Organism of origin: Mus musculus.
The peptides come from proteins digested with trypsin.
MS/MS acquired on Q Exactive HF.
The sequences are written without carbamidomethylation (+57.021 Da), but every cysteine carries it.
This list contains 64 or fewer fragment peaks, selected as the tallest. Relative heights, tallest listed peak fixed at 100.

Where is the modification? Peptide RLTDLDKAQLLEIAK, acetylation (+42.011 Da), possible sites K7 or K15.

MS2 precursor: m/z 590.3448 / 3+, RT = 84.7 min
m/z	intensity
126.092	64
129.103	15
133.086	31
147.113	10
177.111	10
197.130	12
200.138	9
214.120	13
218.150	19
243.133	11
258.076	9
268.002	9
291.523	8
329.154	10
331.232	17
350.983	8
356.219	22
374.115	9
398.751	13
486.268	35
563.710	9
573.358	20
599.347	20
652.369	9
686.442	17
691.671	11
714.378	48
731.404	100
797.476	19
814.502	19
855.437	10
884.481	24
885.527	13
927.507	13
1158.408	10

The modification sits at K7, so the peptide is RLTDLDK(ac)AQLLEIAK. Placement on K7 fits y2+ at 218.150, y5+ at 573.358 and b7+ at 884.481; placement on K15 does not.

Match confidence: almost certain
Peaks accounted for: immonium K(ac)-NH3 = 126.092 | y1-H2O+ = 129.103 | y1+ = 147.113 | y2-H2O+ = 200.138 | y2+ = 218.150 | LE internal = 243.133 | y3+ = 331.232 | LLE internal = 356.219 | y7-H2O++ = 398.751 | b4+ = 486.268 | y5+ = 573.358 | b5+ = 599.347 | y6+ = 686.442 | b6+ = 714.378 | y7-NH3+ = 797.476 | y7+ = 814.502 | b7+ = 884.481 | y8+ = 885.527